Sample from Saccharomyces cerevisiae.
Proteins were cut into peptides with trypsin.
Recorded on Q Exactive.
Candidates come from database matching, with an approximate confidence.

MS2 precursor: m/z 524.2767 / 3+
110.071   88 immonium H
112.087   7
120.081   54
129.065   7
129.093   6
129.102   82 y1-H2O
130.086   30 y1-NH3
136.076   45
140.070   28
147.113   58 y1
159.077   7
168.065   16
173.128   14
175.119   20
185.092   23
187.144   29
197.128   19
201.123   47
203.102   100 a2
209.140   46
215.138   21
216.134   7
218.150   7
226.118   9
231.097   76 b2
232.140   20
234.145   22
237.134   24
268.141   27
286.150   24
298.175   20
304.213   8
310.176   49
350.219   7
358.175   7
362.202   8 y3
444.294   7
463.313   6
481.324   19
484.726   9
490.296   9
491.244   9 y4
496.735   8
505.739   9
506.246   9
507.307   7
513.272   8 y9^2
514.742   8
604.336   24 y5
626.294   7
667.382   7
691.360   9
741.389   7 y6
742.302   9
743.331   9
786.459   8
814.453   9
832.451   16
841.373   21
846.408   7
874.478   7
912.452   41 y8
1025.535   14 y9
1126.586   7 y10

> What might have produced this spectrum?
TELTTIGNHIESQK (prob. 0.90)

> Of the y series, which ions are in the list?
y1, y3, y4, y5, y6, y8, y9 and y10.